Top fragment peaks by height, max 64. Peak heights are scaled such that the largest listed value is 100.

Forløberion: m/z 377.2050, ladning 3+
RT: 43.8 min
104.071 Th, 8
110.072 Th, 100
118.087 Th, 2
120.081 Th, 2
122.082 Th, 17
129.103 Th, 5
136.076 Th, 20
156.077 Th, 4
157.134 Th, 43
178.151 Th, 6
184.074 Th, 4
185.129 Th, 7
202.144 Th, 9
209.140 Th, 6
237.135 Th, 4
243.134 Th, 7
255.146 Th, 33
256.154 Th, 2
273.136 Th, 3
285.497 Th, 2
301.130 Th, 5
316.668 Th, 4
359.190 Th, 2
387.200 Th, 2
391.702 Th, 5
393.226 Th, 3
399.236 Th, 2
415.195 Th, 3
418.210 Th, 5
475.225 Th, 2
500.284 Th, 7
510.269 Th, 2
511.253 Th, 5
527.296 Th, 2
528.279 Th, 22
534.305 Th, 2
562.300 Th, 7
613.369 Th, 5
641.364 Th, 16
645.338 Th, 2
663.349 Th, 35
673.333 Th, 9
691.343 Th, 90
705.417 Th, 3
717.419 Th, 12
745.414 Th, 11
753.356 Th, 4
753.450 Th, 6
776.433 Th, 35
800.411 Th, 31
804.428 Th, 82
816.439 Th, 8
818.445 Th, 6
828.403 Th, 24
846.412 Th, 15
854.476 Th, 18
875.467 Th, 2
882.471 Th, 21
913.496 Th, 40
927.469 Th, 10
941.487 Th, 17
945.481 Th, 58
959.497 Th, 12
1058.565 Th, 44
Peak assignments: y1 +V 118.087 | y2 +H 255.146 | y3 +Y 418.210 | y6 +REL 816.439 | y7 +E 945.481 | y8 +L 1058.565 | b2 +AL 185.129 | b7 875.467 | y2-H2O 237.135 | y7-H2O 927.469 | a2 157.134 | internal LER 399.236 | internal ERE 415.195 | internal LERE 528.279 | internal RELY 562.300 | imm. H 110.072 | imm. Y 136.076
Top candidate: ALERELYHV
Reliability: 0.99
Lower-ranked matches: none found
Mods: none
Chemical formula: C51H80N14O15
Calculated monoisotopic mass: 1128.5928 Da
Mass error: +0.4 ppm
Intensity explained: 38%
Bonds covered: 6 of 8
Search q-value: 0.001
From protein: DNA-directed RNA polymerase II subunit RPB1 (POLR2A, P24928)
Protein positions: 1377-1385
Residues whose order the peaks leave open: R4-L6

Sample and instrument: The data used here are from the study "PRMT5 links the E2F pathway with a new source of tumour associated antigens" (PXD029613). The sample was sourced from Homo sapiens. Sample conditions: strain: HCT116; material: colon cancer cells. No enzymatic digestion preceded the measurement of these peptides. The measurements were made on Orbitrap Fusion Lumos.